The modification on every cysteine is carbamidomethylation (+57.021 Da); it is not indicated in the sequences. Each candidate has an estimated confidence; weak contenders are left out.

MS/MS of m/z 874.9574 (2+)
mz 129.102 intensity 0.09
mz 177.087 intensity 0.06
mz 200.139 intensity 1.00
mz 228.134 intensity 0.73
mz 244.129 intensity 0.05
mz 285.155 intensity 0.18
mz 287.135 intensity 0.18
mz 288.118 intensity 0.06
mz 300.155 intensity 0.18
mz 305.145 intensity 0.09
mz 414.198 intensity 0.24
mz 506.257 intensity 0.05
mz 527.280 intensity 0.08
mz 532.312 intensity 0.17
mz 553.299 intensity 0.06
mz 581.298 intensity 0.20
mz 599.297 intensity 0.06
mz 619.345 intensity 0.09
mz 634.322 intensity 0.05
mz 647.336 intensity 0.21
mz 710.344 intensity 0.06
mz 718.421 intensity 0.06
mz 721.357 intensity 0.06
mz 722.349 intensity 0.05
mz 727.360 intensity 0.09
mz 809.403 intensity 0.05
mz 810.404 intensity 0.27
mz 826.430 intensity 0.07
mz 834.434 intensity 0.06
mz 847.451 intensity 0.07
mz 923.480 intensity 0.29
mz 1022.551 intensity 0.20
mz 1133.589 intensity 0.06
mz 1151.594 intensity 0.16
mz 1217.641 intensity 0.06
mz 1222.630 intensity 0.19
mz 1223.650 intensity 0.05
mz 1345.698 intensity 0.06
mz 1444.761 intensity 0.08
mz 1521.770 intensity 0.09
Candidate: NIGELAEVLYDKVQSA
Posterior probability: 99%
Modifications: none
Precursor mass error: +0.6 ppm
Share of listed intensity explained: 86%
Bonds covered: 13 of 15
Measured neutral mass: 1747.900 Da
Stretches of unproven order: N1-I2, S15-A16
Identified fragments: 177.087 (y2); 200.139 (a2); 228.134 (b2); 244.129 (int DK); 285.155 (b3); 287.135 (y3-18); 288.118 (y3-17); 300.155 (int IGE); 305.145 (y3); 414.198 (b4); 506.257 (int YDKV); 527.280 (b5); 532.312 (y5); 581.298 (b6-17); 647.336 (y6); 727.360 (b7); 809.403 (b8-17); 810.404 (y7); 826.430 (b8); 923.480 (y8); 1022.551 (y9); 1133.589 (y10-18); 1151.594 (y10); 1222.630 (y11); 1345.698 (b12); 1444.761 (b13); 1521.770 (y14)

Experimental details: Species in the dataset: Escherichia coli and Bacillus subtilis subsp. subtilis 6051-HGW. Sample details: strain: ATCC 6051; material: cells; medium: Bacillus minimal medium with glucose; treatment: glucose-2-13C labeling; dose: 0% 13C2 glucose (natural abundance). Proteins were subjected to digestion with trypsin. MS instrument: Q Exactive Plus | fragmentation: HCD.